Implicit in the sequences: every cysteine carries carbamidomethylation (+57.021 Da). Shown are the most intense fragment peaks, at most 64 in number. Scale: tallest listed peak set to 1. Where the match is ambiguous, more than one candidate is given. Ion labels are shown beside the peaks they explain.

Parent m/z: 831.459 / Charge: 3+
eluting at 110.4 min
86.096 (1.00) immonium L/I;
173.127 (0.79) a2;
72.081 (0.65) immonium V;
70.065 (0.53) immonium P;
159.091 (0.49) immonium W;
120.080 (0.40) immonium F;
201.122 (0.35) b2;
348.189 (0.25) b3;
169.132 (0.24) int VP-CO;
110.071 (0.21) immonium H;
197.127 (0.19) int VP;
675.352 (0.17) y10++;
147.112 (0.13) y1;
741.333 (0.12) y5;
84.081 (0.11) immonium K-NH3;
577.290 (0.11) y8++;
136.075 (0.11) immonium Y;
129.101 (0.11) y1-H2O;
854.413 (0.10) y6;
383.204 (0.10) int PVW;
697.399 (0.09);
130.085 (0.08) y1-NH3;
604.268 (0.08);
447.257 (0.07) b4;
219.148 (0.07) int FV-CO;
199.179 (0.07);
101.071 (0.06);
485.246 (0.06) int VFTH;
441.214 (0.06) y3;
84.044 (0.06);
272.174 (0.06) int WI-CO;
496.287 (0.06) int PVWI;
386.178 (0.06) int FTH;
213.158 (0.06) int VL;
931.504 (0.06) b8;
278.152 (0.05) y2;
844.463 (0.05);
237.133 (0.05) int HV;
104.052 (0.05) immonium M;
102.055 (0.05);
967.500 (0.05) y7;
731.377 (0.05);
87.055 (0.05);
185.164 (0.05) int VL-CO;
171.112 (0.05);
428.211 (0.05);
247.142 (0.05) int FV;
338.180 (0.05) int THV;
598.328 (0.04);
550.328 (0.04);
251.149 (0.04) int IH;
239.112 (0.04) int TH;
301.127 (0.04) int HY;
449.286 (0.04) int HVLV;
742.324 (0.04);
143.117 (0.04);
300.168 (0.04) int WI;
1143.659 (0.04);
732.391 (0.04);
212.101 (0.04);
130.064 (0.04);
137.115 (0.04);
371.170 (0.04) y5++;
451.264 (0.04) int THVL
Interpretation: SIFVFTHVLVPVWIIHYYMK [99%]
PTMs: none
Formula: C126H182N26O25S
Calculated mass: 2491.3490 Da
Cleavages seen: 12 of 19
From protein: NADH dehydrogenase [ubiquinone] 1 beta subcomplex subunit 6 (NDUFB6, O95139)
Position in protein: 68-87
Protein's organism: Homo sapiens
Neutral mass: 2491.355 Da
Order taken from the database: S1-I2, F5-V8, L9-V10, P11-V12, H16-Y17

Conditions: Species: Homo sapiens. The sample: strain: U2OS; material: cells; method: SILAC labelling, Q Exactive. Enzyme used for proteolysis: trypsin. Peptides were fragmented with HCD.